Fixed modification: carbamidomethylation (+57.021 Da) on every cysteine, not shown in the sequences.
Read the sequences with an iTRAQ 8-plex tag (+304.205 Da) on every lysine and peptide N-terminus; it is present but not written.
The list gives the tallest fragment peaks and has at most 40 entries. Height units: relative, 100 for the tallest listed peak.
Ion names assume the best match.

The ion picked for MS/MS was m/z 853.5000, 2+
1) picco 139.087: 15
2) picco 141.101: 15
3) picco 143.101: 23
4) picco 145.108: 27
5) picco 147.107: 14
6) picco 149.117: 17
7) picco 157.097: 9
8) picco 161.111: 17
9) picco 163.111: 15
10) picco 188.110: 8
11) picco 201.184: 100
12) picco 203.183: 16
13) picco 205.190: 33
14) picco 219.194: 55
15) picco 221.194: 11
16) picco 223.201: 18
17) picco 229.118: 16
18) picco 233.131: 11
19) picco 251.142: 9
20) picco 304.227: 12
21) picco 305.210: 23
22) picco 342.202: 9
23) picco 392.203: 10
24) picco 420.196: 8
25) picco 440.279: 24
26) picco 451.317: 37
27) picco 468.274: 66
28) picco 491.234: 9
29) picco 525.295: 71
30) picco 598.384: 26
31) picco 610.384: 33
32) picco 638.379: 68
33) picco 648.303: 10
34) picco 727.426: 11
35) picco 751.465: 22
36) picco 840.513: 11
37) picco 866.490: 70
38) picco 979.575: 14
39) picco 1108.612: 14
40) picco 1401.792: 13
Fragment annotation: y1 at 451.32, y2 at 598.38, y3 at 727.43, y4 at 840.51, b1 at 468.27, b2 at 525.30, b3 at 638.38, b4 at 751.47, b5 at 866.49, b6 at 979.58, b7 at 1108.61, a1 at 440.28, a3 at 610.38, int(ID) at 229.12, int(LID) at 342.20, cleaved tag at 305.21
Ranked matches:
1. YGLIDLEFK (confidence 99%)
Formula: C67[13C]14H128N16[15N]2O21; Calculated monoisotopic mass: 1704.9912 Da; Intensity explained: 52%; Bond coverage: 8 of 8; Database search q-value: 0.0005; Protein: ADF-H domain-containing protein (PTTT1_LOCUS20710, A0A8J9S638); Residues: 47-55; Species: Phaeodactylum tricornutum; Stretches of unproven order: none

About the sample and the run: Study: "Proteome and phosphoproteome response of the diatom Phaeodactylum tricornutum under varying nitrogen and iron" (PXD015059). The sample comes from Phaeodactylum tricornutum. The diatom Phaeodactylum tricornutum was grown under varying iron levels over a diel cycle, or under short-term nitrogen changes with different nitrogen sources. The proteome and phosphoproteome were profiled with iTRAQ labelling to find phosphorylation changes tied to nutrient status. The sample: material: cells. Protein cleavage by trypsin. The experiment used LTQ Orbitrap Velos as its mass spectrometer.